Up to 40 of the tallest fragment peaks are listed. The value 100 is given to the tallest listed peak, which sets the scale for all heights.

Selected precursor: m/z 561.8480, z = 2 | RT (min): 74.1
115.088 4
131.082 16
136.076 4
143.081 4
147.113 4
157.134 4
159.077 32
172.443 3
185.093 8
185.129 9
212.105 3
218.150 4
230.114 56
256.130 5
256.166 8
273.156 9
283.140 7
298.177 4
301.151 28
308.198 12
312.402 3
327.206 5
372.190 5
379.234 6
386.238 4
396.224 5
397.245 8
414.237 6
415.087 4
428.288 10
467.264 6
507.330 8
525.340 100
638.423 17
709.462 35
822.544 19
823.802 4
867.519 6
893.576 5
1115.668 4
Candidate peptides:
1. SAAAIALPPIAK: very strong, 99%
Calculated mass: 1121.6808 Da | Explained intensity: 85% | Precursor neutral mass: 1121.681 Da | Order not fixed by the main ion series: S1-A2, P9-I10
Ion assignments:
y1	147.113
y2	218.150
y4	428.288
y5	525.340
y6	638.423
y7	709.462
y8	822.544
y9	893.576
b2	159.077
b3	230.114
b4	301.151
b5	414.237
b3-H2O	212.105
b4-H2O	283.140
b5-H2O	396.224
b6-H2O	467.264
a2	131.082
a4	273.156
a5	386.238
int AA-CO	115.088
int AA	143.081
int AI-CO	157.134
int AI	185.129
int AAI	256.166
int LPP	308.198
int ALPP	379.234

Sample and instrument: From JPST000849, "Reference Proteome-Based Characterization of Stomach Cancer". The material is from Homo sapiens. The sample: strain: MKN-45; material: cells; health: stomach cancer; fraction: fraction 7. The digestion used trypsin. Instrument = Q Exactive; fragmentation = HCD.